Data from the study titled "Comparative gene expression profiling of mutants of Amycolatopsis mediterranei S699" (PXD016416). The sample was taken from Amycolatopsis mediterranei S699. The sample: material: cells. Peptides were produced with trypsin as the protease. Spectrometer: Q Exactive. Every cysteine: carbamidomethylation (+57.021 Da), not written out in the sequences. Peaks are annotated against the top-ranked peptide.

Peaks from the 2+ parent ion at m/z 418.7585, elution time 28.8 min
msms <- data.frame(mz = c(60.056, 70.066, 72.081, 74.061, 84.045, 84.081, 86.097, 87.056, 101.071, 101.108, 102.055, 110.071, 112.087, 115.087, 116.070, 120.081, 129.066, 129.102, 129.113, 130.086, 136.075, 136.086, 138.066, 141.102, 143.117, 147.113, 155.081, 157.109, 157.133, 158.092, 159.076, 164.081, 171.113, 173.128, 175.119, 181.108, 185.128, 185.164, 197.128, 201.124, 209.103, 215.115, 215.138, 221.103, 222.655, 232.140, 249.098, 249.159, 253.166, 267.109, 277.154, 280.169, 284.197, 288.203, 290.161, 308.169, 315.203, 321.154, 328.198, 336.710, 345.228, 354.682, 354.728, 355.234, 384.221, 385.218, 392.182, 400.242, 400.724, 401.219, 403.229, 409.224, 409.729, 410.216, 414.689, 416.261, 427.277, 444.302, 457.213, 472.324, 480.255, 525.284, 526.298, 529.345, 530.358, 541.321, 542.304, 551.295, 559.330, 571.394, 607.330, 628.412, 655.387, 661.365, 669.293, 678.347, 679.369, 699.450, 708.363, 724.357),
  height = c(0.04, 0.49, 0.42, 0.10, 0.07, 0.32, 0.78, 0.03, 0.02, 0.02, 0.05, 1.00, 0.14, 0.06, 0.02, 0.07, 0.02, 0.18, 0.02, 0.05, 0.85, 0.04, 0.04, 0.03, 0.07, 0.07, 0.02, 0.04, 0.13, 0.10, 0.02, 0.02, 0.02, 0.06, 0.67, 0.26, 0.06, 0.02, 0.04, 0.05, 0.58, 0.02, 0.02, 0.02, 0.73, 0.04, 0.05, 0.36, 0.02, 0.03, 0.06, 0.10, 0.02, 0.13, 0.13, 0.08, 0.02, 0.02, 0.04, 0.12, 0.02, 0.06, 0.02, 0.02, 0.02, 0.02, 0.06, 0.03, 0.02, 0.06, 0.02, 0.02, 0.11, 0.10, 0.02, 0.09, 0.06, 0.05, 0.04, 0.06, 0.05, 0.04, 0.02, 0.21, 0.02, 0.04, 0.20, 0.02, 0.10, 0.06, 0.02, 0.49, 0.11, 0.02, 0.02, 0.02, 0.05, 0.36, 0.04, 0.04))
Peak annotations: y1 = 175.119, y2 = 232.140, y3 = 345.228, y4 = 416.261, y5 = 529.345, y6 = 628.412, y7 = 699.450, b2 = 209.103, b3 = 308.169, y1-H2O = 157.109, y1-NH3 = 158.092, y2-NH3 = 215.115, y3-NH3 = 328.198, b3-H2O = 290.161, a2 = 181.108, int AV-CO = 143.117, int IA-CO = 157.133, int AV = 171.113, int IA = 185.128, int AVI = 284.197, int AVIA = 355.234, Imm-V = 72.081, Imm-L/I = 86.097, Imm-H = 110.071, Imm-R-NH3 = 112.087, Imm-R = 129.113
Likeliest peptide: HAVIALGR
Estimated confidence: high
Calculated monoisotopic mass: 835.5028 Da | Precursor mass error: -0.4 ppm | Protein match: ATP-dependent DNA ligase (RAM_13495, A0A9R0U7Z4) | Species: Amycolatopsis mediterranei | Stretches of unproven order: none